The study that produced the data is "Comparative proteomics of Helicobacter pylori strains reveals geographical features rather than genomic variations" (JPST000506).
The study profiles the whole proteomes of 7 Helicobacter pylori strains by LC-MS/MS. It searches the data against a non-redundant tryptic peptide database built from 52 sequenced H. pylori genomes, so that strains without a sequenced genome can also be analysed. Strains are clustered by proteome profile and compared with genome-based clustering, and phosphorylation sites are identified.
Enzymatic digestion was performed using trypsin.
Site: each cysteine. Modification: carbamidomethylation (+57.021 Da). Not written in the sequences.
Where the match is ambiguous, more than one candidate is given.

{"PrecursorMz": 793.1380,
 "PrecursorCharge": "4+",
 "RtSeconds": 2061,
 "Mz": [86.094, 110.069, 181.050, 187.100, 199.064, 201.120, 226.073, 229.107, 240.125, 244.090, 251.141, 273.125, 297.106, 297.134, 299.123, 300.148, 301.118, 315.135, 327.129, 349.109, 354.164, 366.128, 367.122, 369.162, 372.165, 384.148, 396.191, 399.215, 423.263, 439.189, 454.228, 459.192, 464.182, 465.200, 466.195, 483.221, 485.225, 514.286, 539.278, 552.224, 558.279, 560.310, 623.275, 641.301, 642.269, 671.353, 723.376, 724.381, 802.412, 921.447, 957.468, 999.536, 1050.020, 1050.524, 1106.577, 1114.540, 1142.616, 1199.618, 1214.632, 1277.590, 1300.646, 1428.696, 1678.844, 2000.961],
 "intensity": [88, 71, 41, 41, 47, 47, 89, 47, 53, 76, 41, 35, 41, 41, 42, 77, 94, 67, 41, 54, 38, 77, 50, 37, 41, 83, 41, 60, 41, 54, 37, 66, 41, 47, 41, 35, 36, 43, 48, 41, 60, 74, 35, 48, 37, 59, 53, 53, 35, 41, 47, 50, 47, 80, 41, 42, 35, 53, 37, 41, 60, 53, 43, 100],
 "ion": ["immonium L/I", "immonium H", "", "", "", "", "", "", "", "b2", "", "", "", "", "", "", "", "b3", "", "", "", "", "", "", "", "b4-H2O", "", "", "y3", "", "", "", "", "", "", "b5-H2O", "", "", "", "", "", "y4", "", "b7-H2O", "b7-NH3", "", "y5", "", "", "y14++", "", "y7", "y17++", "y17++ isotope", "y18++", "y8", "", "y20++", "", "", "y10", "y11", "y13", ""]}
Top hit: ENASVSAIDALVSAYHLQDADLYYHYLK
Conf.: highly likely, 90%
PTMs: none | Elemental formula: C144H213N35O46 | Precursor error: -5.5 ppm | Explained intensity: 36% | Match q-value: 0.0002 | Observed mass: 3168.523 Da | Order not fixed by the main ion series: E1-N2, S4-I8, D9-A10, V12-A14, H16-L17, D19-A20, L22-Y23, Y26-K28